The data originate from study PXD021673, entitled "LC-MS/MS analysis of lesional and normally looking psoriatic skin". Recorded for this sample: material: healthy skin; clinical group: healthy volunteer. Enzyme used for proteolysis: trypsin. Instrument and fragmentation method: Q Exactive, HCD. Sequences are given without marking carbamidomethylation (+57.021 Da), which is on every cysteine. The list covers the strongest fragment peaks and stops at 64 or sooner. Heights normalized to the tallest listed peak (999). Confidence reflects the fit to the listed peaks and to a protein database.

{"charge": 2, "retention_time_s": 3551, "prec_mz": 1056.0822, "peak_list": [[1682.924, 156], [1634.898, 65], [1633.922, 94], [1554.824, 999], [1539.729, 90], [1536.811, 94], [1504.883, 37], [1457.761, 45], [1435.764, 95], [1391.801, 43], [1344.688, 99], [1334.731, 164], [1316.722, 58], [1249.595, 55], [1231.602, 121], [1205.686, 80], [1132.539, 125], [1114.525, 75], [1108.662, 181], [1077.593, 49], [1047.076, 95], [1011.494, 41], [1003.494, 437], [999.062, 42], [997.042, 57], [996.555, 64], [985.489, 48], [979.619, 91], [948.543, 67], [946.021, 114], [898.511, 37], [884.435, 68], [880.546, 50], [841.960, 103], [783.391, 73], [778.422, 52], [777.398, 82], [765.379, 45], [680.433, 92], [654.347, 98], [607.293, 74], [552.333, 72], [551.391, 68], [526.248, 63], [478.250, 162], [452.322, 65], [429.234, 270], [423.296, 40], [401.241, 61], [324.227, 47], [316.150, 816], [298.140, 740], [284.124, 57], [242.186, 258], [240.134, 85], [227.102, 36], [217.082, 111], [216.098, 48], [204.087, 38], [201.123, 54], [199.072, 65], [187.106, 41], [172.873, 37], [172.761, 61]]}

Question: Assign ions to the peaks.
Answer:
  478.25 y4
  607.29 y5
  777.40 y7
  1003.49 y9
  1132.54 y10
  1231.60 y11
  1344.69 y12
  1457.76 y13
  1554.82 y14
  1682.92 y15
  841.96 y15^2
  898.51 y16^2
  217.08 b2
  316.15 b3
  429.23 b4
  880.55 b8
  979.62 b9
  1108.66 b10
  1633.92 b15
  946.02 b17^2
  996.56 b18^2
  985.49 y9-18
  1114.53 y10-18
  1536.81 y14-18
  199.07 b2-18
  298.14 b3-18
  401.24 a4
  1047.08 prec-18^2
  201.12 internal TV
  227.10 internal EP
  242.19 internal IK
  284.12 internal PEG
  324.23 internal PLL
  423.30 internal PLLV
  452.32 internal IKPL
  526.25 internal PEGLE
  654.35 internal PEGLEK

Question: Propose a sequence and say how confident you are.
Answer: DTVIKPLLVEPEGLEKETT, 0.99

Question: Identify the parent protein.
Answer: Alpha-2-macroglobulin (A2M, P01023), residues 897 to 915.

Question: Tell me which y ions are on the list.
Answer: y4, y5, y7, y9, y10, y11, y12, y13, y14, y15 and y16.